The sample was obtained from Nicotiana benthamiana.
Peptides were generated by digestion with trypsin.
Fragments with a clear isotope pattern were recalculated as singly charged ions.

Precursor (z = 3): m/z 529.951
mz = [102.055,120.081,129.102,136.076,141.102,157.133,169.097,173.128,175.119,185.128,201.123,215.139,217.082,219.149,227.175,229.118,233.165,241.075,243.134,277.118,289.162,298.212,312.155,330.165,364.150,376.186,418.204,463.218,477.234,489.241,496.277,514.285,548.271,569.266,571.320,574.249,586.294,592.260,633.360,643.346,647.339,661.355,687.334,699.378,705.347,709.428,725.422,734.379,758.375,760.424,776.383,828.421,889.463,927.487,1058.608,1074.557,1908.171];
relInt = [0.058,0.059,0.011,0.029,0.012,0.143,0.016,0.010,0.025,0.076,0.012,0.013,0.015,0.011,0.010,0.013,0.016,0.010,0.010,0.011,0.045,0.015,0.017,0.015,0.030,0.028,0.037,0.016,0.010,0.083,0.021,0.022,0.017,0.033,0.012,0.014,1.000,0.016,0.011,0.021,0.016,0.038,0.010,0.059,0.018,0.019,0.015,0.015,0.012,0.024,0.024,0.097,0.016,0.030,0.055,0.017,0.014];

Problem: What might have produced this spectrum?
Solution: AILSEFVEIPAENR - 0.99

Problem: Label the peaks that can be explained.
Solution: 175.119 -> y1 +R | 289.162 -> y2 +N | 418.204 -> y3 +E | 489.241 -> y4 +A | 586.294 -> y5 +P | 699.378 -> y6 +I | 828.421 -> y7 +E | 927.487 -> y8 +V | 1074.557 -> y9 +F | 185.128 -> b2 +AI | 298.212 -> b3 +L | 514.285 -> b5 +SE | 661.355 -> b6 +F | 760.424 -> b7 +V | 889.463 -> b8 +E | 569.266 -> y5-NH3 | 496.277 -> b5-H2O | 643.346 -> b6-H2O | 157.133 -> a2 | 633.360 -> a6 | 141.102 -> internal PA-CO | 169.097 -> internal PA | 173.128 -> internal LS-CO | 201.123 -> internal LS | 215.139 -> internal EI-CO | 217.082 -> internal SE | 227.175 -> internal IL | 229.118 -> internal VE | 243.134 -> internal EI | 277.118 -> internal EF | 312.155 -> internal LSE-H2O | 330.165 -> internal LSE | 364.150 -> internal SEF | 376.186 -> internal EFV | 463.218 -> internal SEFV | 477.234 -> internal LSEF | 102.055 -> imm. E | 120.081 -> imm. F

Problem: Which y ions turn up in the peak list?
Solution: y1, y2, y3, y4, y5, y6, y7, y8 and y9.

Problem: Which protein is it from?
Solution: ATP-dependent zinc metalloprotease FTSH, chloroplastic (LOC104219263, A0A1U7W0P9, Nicotiana sylvestris), residues 669 to 682; it is shared, with other genes numbering 2.